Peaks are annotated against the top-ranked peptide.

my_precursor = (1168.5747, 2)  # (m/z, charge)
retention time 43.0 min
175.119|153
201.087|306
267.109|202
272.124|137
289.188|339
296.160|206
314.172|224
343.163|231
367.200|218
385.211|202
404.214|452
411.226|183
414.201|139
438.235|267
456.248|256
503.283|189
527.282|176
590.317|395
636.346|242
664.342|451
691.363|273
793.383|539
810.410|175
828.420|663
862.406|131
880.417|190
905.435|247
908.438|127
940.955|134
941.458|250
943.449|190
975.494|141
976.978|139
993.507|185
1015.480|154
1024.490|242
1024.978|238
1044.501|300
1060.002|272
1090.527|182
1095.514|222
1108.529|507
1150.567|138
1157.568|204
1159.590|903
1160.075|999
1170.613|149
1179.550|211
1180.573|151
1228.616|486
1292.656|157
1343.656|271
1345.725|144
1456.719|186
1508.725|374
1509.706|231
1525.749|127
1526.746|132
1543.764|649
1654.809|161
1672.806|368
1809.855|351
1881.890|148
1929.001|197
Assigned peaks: 1160.075 precursor-NH3²⁺ | 828.420 y(8) | 1543.764 y(15) | 793.383 b(8) | 1108.529 b(11) | 1228.616 y(12) | 404.214 y(4) | 664.342 b(7) | 590.317 y(6) | 1508.725 b(15) | 1672.806 y(16) | 1809.855 y(17) | 289.188 y(3) | 201.087 b(2) | 1044.501 y(10) | 691.363 y(7) | 1060.002 b(21)²⁺ | 1343.656 y(13) | 438.235 b(5)-H2O | 456.248 b(5) | 941.458 y(18)²⁺ isotope | 905.435 y(17)²⁺ | 1024.490 b(20)²⁺ | 636.346 a(7) | 314.172 b(3) | 1095.514 b(22)²⁺ | 367.200 b(4)-H2O | 1179.550 b(12) | 296.160 b(3)-H2O | 1157.568 y(11) | 385.211 b(4) | 267.109 internal HE | 880.417 b(9) | 943.449 y(9) | 503.283 y(5) | 1456.719 y(14) | 993.507 b(10) | 1090.527 b(11)-H2O | 527.282 b(6) | 810.410 y(8)-H2O | 1654.809 y(16)-H2O | 1292.656 b(13) | 1015.480 b(20)-H2O²⁺ | 975.494 b(10)-H2O | 940.955 y(18)²⁺ | 1526.746 y(15)-NH3 | 862.406 b(9)-H2O | 1525.749 y(15)-H2O | 908.438 b(18)-H2O²⁺
Shortlist:
1. EALAAAHESLDALTDHTSVDAAK	0.99
Chemical formula: C98H158N28O38 | Theoretical neutral mass: 2335.1292 Da | Precursor mass error: +2.4 ppm | Observed mass: 2335.135 Da

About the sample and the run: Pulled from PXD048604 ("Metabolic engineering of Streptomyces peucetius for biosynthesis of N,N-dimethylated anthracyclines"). Sample source (organism): Streptomyces peucetius subsp. caesius. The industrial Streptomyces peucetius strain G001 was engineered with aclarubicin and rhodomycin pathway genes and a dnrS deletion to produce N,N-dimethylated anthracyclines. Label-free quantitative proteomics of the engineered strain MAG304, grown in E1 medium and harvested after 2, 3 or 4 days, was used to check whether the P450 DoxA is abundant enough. enzyme=trypsin. Setup: Q Exactive HF, HCD.